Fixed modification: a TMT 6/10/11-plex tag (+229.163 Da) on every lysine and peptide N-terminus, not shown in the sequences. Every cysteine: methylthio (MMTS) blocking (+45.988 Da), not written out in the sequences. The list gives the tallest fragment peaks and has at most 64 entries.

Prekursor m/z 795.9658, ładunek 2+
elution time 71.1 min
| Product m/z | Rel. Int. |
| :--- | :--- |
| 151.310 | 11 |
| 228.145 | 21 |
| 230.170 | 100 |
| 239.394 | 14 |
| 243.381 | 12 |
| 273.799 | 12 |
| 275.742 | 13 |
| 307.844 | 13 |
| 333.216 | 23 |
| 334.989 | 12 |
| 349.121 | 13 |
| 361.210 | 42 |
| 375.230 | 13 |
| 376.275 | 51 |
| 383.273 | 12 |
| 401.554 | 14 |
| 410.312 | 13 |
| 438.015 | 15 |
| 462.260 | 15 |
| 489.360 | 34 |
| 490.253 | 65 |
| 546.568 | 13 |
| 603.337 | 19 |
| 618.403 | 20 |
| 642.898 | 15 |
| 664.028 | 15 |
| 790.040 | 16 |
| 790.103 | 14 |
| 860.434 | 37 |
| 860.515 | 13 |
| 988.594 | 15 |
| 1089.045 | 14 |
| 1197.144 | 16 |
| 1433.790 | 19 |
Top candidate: MEIQEIQ[+0.9840]LK
Certainty: likely, 70%
Other contenders: MELQEIQ[+0.9840]LK (unlikely, 25%)
Mass alone cannot separate the I and L versions.
Neutral mass: 1589.917 Da
Peak labels, taking the likeliest candidate:
230.17,cleaved tag
333.22,a1
361.21,b1
376.28,y1
462.26,a2
489.36,y2
490.25,b2
603.34,b3
618.40,y3
860.43,b5
988.59,y6

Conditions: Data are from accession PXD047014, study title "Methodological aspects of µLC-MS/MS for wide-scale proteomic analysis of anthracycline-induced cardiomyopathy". Sample: Oryctolagus cuniculus. The study tests whether microflow LC-MS/MS can replace nanoflow LC-MS/MS for deep TMT-based proteomics, applied to rabbit left ventricular myocardium from severe daunorubicin-induced cardiomyopathy. Three daunorubicin-treated and three saline control rabbits were TMT-labelled, pooled, and analysed after 1D or 2D (high-pH fractionation) separation. Sample conditions: strain: New Zealand White; material: left ventricular myocardium; tmt channels: daunorubicin-treated and saline control, 3 animals each. Digestion enzyme: trypsin. Mass spectrometer: Q Exactive. Fragmentation method: HCD.